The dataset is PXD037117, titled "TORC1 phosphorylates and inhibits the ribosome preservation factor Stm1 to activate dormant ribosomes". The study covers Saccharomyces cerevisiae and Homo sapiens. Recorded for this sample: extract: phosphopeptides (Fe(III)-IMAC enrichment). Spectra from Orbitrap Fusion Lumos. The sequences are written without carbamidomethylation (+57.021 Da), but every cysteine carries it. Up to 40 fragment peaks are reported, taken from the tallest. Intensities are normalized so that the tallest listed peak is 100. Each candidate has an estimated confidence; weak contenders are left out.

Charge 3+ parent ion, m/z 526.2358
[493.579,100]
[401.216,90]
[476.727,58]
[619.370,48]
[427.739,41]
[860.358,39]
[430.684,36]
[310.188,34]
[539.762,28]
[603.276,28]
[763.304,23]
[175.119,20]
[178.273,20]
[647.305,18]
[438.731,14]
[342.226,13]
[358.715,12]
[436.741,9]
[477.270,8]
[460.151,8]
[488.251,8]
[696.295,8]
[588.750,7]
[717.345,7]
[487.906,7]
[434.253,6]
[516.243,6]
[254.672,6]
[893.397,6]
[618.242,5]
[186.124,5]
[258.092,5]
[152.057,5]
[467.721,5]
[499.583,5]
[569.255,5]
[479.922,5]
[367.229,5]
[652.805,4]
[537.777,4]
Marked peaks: 175.12 (y1 +R); 401.22 (y3 +PE); 516.24 (y4 +D); 603.28 (y5 +S); 763.30 (y6 +C); 860.36 (y7 +P); 430.68 (y7^2); 618.24 (y10^2 +PPT(ph)); 696.30 (y11^2 +R); 186.12 (b2 +GK); 342.23 (b3 +R); 717.35 (b6 +PPT(ph)); 588.75 (b10^2); 569.26 (y10-H3PO4^2); 647.31 (y11-H3PO4^2); 619.37 (b6-H3PO4); 310.19 (b6-H3PO4^2); 358.72 (b7-H3PO4^2); 438.73 (b8-H3PO4^2); 539.76 (b10-H3PO4^2); 652.81 (b12-H3PO4^2); 493.58 (prec-H3PO4^3); 258.09 (int PC); 460.15 (int PCSD)
Proposed sequence: GKRPPT(ph)PCSDPER
Probability: 99%
Modifications: phosphorylation on T6
Elemental formula: C61H102N21O24PS
Matched intensity: 74%
Backbone bonds with an ion: 8 of 12
Precursor neutral mass: 1575.686 Da
Order not shown by the fragments: G1-K2, P4-T6, P11-E12